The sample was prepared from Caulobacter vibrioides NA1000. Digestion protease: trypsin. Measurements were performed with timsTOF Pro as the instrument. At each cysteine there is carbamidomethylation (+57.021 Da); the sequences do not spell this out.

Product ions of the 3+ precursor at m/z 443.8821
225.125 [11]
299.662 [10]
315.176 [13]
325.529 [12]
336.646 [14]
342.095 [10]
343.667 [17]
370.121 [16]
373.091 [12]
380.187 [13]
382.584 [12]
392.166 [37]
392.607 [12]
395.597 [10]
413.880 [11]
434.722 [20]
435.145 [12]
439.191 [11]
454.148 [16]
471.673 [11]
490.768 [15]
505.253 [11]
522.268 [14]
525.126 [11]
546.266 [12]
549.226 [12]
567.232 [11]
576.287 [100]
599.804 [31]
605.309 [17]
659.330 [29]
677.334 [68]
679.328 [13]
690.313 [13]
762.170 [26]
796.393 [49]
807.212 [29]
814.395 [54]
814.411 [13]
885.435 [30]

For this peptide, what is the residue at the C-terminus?
Arginine [R].

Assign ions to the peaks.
{"392.166": "y3", "490.768": "y9-H2O²⁺", "505.253": "y4", "576.287": "y5", "599.804": "y11²⁺", "659.330": "y6-H2O", "677.334": "y6", "796.393": "y7-H2O", "814.395": "y7", "885.435": "y8"}

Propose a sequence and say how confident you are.
MAELAHTALGCR
Certainty: 99%

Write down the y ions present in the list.
y3, y4, y5, y6, y7, y8 and y11.

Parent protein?
D-alanine--D-alanine ligase (ddl, Q9A5A9), residues 248 to 259.

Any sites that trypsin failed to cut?
There are none.